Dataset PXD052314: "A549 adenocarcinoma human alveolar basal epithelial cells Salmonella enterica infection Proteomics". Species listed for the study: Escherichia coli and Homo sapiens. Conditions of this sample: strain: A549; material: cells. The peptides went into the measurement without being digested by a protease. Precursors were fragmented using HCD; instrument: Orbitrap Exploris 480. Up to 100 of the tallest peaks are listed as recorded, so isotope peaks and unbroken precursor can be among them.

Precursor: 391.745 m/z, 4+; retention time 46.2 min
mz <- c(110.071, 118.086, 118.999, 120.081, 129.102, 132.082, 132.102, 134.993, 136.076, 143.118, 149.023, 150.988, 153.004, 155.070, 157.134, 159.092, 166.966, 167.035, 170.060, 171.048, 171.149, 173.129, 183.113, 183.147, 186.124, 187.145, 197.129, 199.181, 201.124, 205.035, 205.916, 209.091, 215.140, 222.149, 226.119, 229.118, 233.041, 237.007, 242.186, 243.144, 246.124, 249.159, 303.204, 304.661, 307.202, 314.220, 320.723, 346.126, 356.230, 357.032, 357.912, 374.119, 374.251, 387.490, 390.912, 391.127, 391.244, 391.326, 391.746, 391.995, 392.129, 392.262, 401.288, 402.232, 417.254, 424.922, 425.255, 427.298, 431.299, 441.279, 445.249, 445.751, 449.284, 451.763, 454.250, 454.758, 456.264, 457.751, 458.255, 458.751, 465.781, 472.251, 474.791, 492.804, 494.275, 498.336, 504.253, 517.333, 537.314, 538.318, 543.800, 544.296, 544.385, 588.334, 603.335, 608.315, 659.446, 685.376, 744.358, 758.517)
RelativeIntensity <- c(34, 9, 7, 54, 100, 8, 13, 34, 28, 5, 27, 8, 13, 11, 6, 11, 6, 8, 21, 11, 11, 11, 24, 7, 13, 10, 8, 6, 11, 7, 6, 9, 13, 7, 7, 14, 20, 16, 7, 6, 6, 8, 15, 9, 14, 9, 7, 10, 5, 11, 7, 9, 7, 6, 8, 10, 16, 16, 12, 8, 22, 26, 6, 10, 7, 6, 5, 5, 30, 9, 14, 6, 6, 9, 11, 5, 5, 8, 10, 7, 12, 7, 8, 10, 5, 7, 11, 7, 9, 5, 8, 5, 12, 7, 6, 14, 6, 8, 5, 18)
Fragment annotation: Imm-H 110.071; y4 431.299; y7 758.517; y3 303.204; b8-18^2+ 445.249; b5 608.315; y5 544.385; prec^4+ 391.746; b8^2+ 454.250; y1 118.086; b5^2+ 304.661; y12^3+ 441.279; prec^4+ M+1 391.995; b2-17 226.119; y6-17^2+ 320.723; prec-17^4+ 387.490; b8-18^2+ M+1 445.751; b2 243.144; b3 356.230
Call: NKLDHVVTIIKGKV
Posterior probability: 99%
Modified residues: none | Monoisotopic mass: 1562.9508 Da | Matched intensity: 19% | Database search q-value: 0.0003 | Protein: Protein arginine N-methyltransferase 1 (PRMT1, Q99873) | Position in protein: 133-146 | Taxon: Homo sapiens | Precursor neutral mass: 1562.951 Da